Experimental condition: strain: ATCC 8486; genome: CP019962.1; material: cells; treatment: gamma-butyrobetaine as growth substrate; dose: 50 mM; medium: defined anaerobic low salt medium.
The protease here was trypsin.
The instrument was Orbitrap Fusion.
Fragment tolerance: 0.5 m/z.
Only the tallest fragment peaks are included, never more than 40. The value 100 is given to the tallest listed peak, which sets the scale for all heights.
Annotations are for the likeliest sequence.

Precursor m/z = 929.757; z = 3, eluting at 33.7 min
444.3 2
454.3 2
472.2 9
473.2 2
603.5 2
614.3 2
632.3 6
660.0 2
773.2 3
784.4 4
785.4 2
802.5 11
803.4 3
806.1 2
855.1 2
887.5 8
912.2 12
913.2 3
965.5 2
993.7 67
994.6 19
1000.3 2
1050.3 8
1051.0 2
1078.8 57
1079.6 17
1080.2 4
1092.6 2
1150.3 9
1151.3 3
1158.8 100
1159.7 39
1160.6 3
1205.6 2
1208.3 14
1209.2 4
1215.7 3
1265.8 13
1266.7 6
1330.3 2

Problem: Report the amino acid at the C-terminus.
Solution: Lysine (K)

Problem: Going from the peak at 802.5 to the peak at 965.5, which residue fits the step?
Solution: For a gap of 163.0, the match is tyrosine (Y), with residue mass 163.1.

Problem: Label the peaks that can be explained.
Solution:
  912.2 y15++
  993.7 y16++ +Y
  1050.3 y17++ +I
  1078.8 y18++ +G
  1158.8 y19++ +C[+57.0215]
  1208.3 y20++ +V
  806.1 y20+++
  1265.8 y21++ +D
  887.5 y22+++ +E
  472.2 b5
  632.3 b6 +C[+57.0215]
  802.5 b8 +GI
  965.5 b9 +Y
  784.4 b8-H2O
  473.2 b5 isotope
  785.4 b8-H2O isotope
  803.4 b8 isotope

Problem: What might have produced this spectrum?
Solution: GAEDVC[+57.0215]GIYNYNIILSNTDFDHEK
Certainty: confident, 99%
Next best: nothing close